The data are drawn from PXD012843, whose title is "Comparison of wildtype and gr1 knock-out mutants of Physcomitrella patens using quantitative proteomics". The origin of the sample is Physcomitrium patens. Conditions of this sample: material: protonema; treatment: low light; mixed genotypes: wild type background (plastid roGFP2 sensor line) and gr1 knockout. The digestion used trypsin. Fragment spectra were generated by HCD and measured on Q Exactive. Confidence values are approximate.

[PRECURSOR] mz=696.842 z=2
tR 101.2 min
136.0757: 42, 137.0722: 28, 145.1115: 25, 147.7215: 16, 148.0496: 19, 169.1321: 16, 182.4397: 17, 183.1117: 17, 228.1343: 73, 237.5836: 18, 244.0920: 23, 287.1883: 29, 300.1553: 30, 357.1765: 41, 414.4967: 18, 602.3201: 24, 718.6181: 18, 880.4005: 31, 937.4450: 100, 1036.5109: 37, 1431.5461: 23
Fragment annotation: 602.3201 y6 | 880.4005 y8 +YD | 937.4450 y9 +G | 1036.5109 y10 +V | 228.1343 b2 +LN | 357.1765 b3 +E | 244.0920 internal NE | 136.0757 immonium Y
Putative peptide: LNEVGYDDVGGVR
How sure: 90%
PTMs: none; Molecular formula: C59H93N17O22; Monoisotopic mass: 1391.6681 Da; Share of listed intensity explained: 58%; Bonds covered: 5 of 12; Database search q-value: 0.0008